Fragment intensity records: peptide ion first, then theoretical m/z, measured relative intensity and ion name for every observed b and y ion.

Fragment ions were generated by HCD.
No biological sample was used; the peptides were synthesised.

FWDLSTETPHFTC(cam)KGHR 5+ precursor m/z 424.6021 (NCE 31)
<pre>
175.119:58% y(1)+
312.178:12% y(2)+
329.166:3% y(5)++
334.155:35% b(2)+
348.172:17% y(8)+++
369.199:55% y(3)+
379.690:14% y(6)++
380.522:27% y(9)+++
449.182:100% b(3)+
453.224:33% y(7)++
457.219:5% y(11)+++
497.294:16% y(4)+
521.754:77% y(8)++
562.266:10% b(4)+
570.280:87% y(9)++
620.804:28% y(10)++
657.325:14% y(5)+
685.325:12% y(11)++
758.373:36% y(6)+
905.441:37% y(7)+
1042.500:8% y(8)+
</pre>

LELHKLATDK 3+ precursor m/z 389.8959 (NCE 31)
<pre>
147.113:32% y(1)+
243.134:35% b(2)+
262.140:22% y(2)+
363.187:23% y(3)+
406.735:100% y(7)++
434.225:27% y(4)+
463.277:57% y(8)++
527.798:69% y(9)++
547.309:51% y(5)+
621.372:6% b(5)+
675.404:52% y(6)+
812.462:18% y(7)+
</pre>

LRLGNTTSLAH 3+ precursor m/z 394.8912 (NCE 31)
<pre>
156.077:100% y(1)+
214.119:2% y(4)++
227.114:52% y(2)+
264.642:2% y(5)++
270.192:13% b(2)+
328.198:3% b(6)++
340.198:16% y(3)+
383.277:3% b(3)+
427.230:43% y(4)+
440.298:16% b(4)+
528.278:16% y(5)+
554.341:46% b(5)+
655.389:6% b(6)+
</pre>

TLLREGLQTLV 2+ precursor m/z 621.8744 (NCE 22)
<pre>
118.086:7% y(1)+
215.139:30% b(2)+
231.170:34% y(2)+
332.218:10% y(3)+
456.269:16% b(8)++
484.324:8% b(4)+
506.793:100% b(9)++
563.335:72% b(10)++
613.367:27% b(5)+
783.472:14% b(7)+
911.531:33% b(8)+
1012.579:46% b(9)+
1028.610:13% y(9)+
1125.663:8% b(10)+
</pre>

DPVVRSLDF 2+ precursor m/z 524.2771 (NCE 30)
<pre>
166.086:70% y(1)+
213.087:35% b(2)+
281.113:39% y(2)+
284.166:3% b(5)++
312.155:32% b(3)+
327.682:2% b(6)++
384.224:19% b(7)++
411.224:3% b(4)+
418.237:3% y(7)++
441.738:14% b(8)++
466.764:43% y(8)++
567.325:5% b(5)+
637.330:43% y(5)+
654.357:8% b(6)+
736.399:100% y(6)+
767.441:36% b(7)+
835.467:74% y(7)+
882.468:34% b(8)+
932.520:3% y(8)+
</pre>

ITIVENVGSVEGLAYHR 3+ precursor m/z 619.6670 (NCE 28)
<pre>
175.119:13% y(1)+
215.139:71% b(2)+
312.178:15% y(2)+
328.223:6% b(3)+
358.696:5% y(6)++
423.217:5% y(7)++
427.292:4% b(4)+
472.751:3% y(8)++
475.241:24% y(3)+
516.267:4% y(9)++
544.778:23% y(10)++
546.278:33% y(4)+
556.334:3% b(5)+
594.312:15% y(11)++
651.333:32% y(12)++
659.362:7% y(5)+
670.377:3% b(6)+
715.855:78% y(13)++
765.389:100% y(14)++
769.445:5% b(7)+
821.931:84% y(15)++
845.426:51% y(7)+
872.455:42% y(16)++
944.495:17% y(8)+
1031.527:15% y(9)+
1088.548:73% y(10)+
1187.617:9% y(11)+
1301.660:7% y(12)+
1430.702:5% y(13)+
</pre>

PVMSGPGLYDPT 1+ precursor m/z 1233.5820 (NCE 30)
<pre>
197.128:35% b(2)+
217.118:35% y(2)+
328.169:29% b(3)+
332.145:10% y(3)+
415.201:17% b(4)+
472.222:19% b(5)+
569.275:8% b(6)+
626.297:35% b(7)+
739.381:57% b(8)+
762.367:63% y(7)+
819.388:30% y(8)+
902.444:38% b(9)+
906.420:5% y(9)+
1017.471:100% b(10)+
</pre>

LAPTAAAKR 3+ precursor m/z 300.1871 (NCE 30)
<pre>
175.119:41% y(1)+
185.128:18% b(2)+
187.629:3% y(3)++
223.148:6% y(4)++
258.666:7% y(5)++
303.214:8% y(2)+
309.190:13% y(6)++
357.716:20% y(7)++
374.251:15% y(3)+
445.288:39% y(4)+
516.325:75% y(5)+
617.373:100% y(6)+
714.426:2% y(7)+
</pre>

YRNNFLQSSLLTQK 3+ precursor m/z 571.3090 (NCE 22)
<pre>
147.113:6% y(1)+
274.632:2% b(4)++
275.171:5% y(2)+
301.697:2% y(5)++
320.172:2% b(2)+
345.213:4% y(6)++
348.167:52% b(5)++
376.219:30% y(3)+
388.729:14% y(7)++
404.709:49% b(6)++
434.215:1% b(3)+
452.759:25% y(8)++
468.738:42% b(7)++
489.303:37% y(4)+
509.301:8% y(9)++
512.254:17% b(8)++
548.258:16% b(4)+
555.770:7% b(9)++
602.387:27% y(5)+
612.312:6% b(10)++
668.854:4% b(11)++
689.419:35% y(6)+
695.326:72% b(5)+
719.378:2% b(12)++
776.451:100% y(7)+
783.407:1% b(13)++
808.410:39% b(6)+
904.510:67% y(8)+
936.469:11% b(7)+
1017.594:7% y(9)+
1023.501:2% b(8)+
1110.533:2% b(9)+
1223.617:1% b(10)+
</pre>

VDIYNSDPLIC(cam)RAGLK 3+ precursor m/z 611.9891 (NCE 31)
<pre>
147.113:11% y(1)+
215.103:33% b(2)+
260.197:2% y(2)+
317.218:1% y(3)+
328.187:14% b(3)+
388.255:2% y(4)+
514.308:100% y(9)++
544.357:2% y(5)+
571.821:12% y(10)++
615.337:21% y(11)++
672.359:58% y(12)++
704.387:27% y(6)+
753.890:84% y(13)++
759.375:2% b(13)++
810.432:27% y(14)++
817.471:14% y(7)+
867.946:27% y(15)++
930.555:6% y(8)+
1027.608:71% y(9)+
1142.635:7% y(10)+
1229.667:10% y(11)+
1343.710:4% y(12)+
</pre>

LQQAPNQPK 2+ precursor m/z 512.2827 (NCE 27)
<pre>
242.150:67% b(2)+
244.166:14% y(2)+
292.164:6% y(5)++
327.682:1% y(6)++
370.208:17% b(3)+
372.224:2% y(3)+
391.711:3% y(7)++
441.246:9% b(4)+
455.741:10% y(8)++
486.267:3% y(4)+
583.320:56% y(5)+
654.357:44% y(6)+
780.400:4% b(7)+
782.416:100% y(7)+
910.474:2% y(8)+
</pre>